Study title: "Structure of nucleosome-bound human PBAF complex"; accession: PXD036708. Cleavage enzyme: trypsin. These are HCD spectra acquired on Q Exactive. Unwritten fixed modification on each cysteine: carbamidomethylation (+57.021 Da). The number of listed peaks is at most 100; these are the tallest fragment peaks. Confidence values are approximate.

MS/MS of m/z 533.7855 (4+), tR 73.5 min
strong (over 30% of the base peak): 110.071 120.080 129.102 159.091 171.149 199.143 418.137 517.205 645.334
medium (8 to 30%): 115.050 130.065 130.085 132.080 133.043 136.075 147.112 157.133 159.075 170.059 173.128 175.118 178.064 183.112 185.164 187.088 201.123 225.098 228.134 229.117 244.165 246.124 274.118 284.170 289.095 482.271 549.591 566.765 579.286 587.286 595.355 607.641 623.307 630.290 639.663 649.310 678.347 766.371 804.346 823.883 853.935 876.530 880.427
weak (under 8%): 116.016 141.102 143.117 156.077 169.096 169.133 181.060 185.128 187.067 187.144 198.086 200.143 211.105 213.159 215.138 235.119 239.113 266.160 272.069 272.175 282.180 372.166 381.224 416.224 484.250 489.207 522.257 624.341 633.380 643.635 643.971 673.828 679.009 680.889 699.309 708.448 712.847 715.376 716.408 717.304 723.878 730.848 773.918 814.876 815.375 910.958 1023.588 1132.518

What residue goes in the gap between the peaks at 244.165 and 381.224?
Observed difference: 137.059. Matching residue: histidine (H). Residue mass: 137.059.

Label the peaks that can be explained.
147.11 is y1, 244.17 is y2, 381.22 is y3, 482.27 is y4, 595.36 is y5, 708.45 is y6, 876.53 is y8, 1023.59 is y9, 624.34 is y11 2+, 680.89 is y12 2+, 716.41 is y13 2+, 773.92 is y14 2+, 853.94 is y15 2+, 910.96 is y16 2+, 607.64 is y16 3+, 645.33 is y17 3+, 484.25 is y17 4+, 199.14 is b2, 712.85 is b13 2+, 129.10 is y1-H2O, 130.09 is y1-NH3, 171.15 is a2, 282.18 is internal PAL, 372.17 is internal SHF, 110.07 is immonium H, 120.08 is immonium F, 133.04 is immonium C(cam)

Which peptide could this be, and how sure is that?
1) VVLNCDALSHFPALLTHPK (99%)